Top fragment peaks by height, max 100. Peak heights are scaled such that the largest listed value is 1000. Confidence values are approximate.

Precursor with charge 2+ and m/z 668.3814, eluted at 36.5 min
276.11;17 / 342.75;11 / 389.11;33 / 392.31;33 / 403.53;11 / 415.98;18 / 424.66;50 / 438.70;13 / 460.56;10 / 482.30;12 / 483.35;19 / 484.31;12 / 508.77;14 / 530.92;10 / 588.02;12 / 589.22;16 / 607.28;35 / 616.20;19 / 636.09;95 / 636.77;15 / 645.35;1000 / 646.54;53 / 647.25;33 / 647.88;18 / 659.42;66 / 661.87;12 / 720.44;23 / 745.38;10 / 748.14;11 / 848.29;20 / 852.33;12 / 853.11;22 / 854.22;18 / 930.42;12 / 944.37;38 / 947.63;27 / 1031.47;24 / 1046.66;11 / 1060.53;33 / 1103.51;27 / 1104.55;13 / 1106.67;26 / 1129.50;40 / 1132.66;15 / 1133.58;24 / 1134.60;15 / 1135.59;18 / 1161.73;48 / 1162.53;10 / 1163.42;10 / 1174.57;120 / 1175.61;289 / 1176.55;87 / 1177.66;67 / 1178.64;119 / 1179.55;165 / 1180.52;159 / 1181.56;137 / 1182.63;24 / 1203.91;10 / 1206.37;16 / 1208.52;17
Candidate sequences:
- [TMTpro]-SSQIGAVVS[Formyl]R (confidence 40%)
- something unlisted (confidence 60%)
Precursor neutral mass: 1334.748 Da
Peak identities: 389.11: y3 | 392.31: b1 | 607.28: b3 | 659.42: parent-H2O 2+ | 720.44: b4 | 944.37: y9 | 947.63: b7 | 1133.58: a9 | 1161.73: b9

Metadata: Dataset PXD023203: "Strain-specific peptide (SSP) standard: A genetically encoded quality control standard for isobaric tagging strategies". The sample material stems from Mus musculus. Peptides were generated by digestion with trypsin. Spectra were acquired by CID fragmentation; the instrument was Orbitrap Eclipse. Low-resolution MS/MS; allow 0.5 m/z on fragment masses.